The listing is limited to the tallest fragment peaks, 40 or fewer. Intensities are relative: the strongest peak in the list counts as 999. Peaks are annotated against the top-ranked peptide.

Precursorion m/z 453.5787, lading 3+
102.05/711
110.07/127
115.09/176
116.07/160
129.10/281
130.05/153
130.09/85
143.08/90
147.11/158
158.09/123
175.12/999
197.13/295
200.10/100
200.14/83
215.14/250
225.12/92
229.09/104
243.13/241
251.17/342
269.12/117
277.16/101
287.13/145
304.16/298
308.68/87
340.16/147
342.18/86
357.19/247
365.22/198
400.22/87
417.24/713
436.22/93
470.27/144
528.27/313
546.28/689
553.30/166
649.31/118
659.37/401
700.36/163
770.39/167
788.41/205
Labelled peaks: 175.12 -> y1 +R; 304.16 -> y2 +E; 417.24 -> y3 +L; 546.28 -> y4 +E; 659.37 -> y5 +L; 788.41 -> y6 +E; 357.19 -> b3 +KNN; 470.27 -> b4 +L; 700.36 -> b6 +TE; 158.09 -> y1-NH3; 287.13 -> y2-NH3; 400.22 -> y3-NH3; 528.27 -> y4-H2O; 340.16 -> b3-NH3; 553.30 -> b5-H2O; 277.16 -> b5-H2O++; 197.13 -> LT-H2O internal; 215.14 -> LT internal; 225.12 -> EL-H2O internal; 229.09 -> NN internal; 243.13 -> EL internal; 342.18 -> NNL internal; 102.05 -> Imm-E
Hits: {"KNNLTELELER": "very high, 99%"}
Formula: C57H99N17O21; Theoretical neutral mass: 1357.7201 Da; Precursor error: -4.3 ppm; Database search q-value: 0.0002

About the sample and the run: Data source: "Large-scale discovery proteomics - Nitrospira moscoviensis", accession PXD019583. The sample was taken from Nitrospira moscoviensis. Sample details: run type: fraction series; strain: M-1; genome: NZ_CP011801.1; material: cells; medium: NOB mineral salts medium with nitrite; setting: membrane bioreactor, steady state; extract: soluble protein fraction, high pH reversed-phase fractionated; fraction: high pH fraction 2. Digestion of the proteins employed trypsin. These spectra were measured on Q Exactive.